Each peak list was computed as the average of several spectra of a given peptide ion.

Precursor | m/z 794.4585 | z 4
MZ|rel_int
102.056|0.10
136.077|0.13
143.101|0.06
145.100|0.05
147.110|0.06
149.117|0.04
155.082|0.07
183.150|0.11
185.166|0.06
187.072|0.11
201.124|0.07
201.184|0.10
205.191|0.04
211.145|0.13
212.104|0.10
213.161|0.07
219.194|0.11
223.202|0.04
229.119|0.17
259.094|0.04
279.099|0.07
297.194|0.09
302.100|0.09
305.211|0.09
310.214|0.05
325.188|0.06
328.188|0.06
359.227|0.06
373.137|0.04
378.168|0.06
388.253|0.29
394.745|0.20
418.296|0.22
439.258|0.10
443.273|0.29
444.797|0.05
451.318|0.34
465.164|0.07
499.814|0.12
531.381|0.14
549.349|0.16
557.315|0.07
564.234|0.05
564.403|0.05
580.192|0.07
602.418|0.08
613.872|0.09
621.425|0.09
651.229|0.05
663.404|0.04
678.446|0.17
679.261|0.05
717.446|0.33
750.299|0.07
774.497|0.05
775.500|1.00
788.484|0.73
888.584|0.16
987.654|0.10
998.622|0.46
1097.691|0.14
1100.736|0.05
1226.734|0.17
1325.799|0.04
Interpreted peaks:
775.500	y5
788.484	b5
998.622	b7
451.318	y1
717.446	b4
388.253	y5++
418.296	b1
229.119	int. VE
1226.734	b9
678.446	y4
888.584	y6
531.381	b2
1097.691	b8
136.077	immonium Y
211.145	int. PL
183.150	int. PL-CO
187.072	int. AD
987.654	y7
439.258	int. PLVE
212.104	int. PGG
102.056	immonium E
302.100	int. DGE
305.211	intact tag
621.425	y3
602.418	b3
279.099	int. YD
213.161	int. LV
155.082	int. PG
465.164	int. DGEY
201.124	int. VE-CO
325.188	int. LPGG
328.188	int. VEV
185.166	int. LV-CO
378.168	int. YDV
1100.736	y8
564.403	y2
444.797	y6++
310.214	int. PLV
1325.799	b10
373.137	int. ADGE
Possible sequences:
  (itraq8)-LLADAPLVEVADGEYDVIVLPGGIK(itraq8) | 99%
Formula: C132[13C]14H240N32[15N]2O43
Share of listed intensity explained: 76%
Bond coverage: 17 of 24
Species: Escherichia coli

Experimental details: Sampled organism(s): Escherichia coli. The experiment used HCD for fragmentation.